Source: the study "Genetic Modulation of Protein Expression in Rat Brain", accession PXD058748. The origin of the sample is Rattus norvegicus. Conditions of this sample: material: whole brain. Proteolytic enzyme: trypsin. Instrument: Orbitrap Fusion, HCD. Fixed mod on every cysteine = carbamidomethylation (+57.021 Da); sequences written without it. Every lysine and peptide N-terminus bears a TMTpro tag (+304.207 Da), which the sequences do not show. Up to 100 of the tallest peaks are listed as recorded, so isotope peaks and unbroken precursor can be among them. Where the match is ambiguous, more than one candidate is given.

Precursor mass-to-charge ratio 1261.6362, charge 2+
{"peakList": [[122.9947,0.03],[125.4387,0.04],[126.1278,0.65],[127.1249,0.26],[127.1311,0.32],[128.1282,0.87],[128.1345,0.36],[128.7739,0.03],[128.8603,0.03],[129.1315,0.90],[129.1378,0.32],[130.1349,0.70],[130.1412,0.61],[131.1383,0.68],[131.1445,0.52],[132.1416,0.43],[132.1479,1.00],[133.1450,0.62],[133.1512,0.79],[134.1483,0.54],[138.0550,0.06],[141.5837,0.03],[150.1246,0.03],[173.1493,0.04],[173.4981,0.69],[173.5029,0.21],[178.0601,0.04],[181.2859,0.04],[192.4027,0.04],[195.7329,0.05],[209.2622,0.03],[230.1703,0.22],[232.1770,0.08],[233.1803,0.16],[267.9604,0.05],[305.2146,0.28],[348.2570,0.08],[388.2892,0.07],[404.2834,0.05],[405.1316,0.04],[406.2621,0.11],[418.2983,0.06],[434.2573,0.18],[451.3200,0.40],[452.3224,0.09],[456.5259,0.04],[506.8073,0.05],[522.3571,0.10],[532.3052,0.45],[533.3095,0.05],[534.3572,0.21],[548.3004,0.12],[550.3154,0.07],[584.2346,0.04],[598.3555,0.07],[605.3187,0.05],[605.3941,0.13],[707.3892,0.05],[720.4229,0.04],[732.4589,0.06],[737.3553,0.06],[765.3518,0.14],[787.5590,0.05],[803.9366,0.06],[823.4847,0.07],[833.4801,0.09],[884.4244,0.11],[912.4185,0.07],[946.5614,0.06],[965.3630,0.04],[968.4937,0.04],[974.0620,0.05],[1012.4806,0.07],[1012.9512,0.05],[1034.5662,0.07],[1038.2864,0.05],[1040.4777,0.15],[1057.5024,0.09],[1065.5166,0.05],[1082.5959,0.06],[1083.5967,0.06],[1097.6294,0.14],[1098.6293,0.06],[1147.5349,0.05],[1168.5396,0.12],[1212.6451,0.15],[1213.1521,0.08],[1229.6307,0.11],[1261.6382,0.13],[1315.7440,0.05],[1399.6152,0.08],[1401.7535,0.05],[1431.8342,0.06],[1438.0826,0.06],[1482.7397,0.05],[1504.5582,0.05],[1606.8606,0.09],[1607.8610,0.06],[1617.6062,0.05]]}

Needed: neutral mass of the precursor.
It is 2521.258 Da, since (m/z − 1.00728) × 2 gives that value.

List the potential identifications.
ENGCFQQSGSLLNNAM[Oxidation]K
Est. probability: 99%

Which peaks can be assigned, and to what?
m/z 451.3200: y1+ +K
m/z 598.3555: y2+ +M[Oxidation]
m/z 434.2573: b1+ +E
m/z 548.3004: b2+ +N
m/z 605.3187: b3+ +G
m/z 765.3518: b4+ +C
m/z 912.4185: b5+ +F
m/z 1040.4777: b6+ +Q
m/z 1168.5396: b7+ +Q
m/z 1399.6152: b10+ +SGS
m/z 534.3572: y2-CH4SO+
m/z 605.3941: y3-CH4SO+
m/z 833.4801: y5-CH4SO+
m/z 946.5614: y6-CH4SO+
m/z 406.2621: a1+
m/z 737.3553: a4+
m/z 884.4244: a5+
m/z 1012.4806: a6+
m/z 1229.6307: prec-CH4SO++
m/z 1261.6382: prec++
m/z 305.2146: intact tag
m/z 126.1278: reporter ion
m/z 127.1249: reporter ion
m/z 127.1311: reporter ion
m/z 128.1282: reporter ion
m/z 128.1345: reporter ion
m/z 129.1315: reporter ion
m/z 129.1378: reporter ion
m/z 130.1349: reporter ion
m/z 130.1412: reporter ion
m/z 131.1383: reporter ion
m/z 131.1445: reporter ion
m/z 132.1416: reporter ion
m/z 132.1479: reporter ion
m/z 133.1450: reporter ion
m/z 133.1512: reporter ion
m/z 134.1483: reporter ion
m/z 452.3224: y1+ isotope

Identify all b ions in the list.
b1, b2, b3, b4, b5, b6, b7 and b10.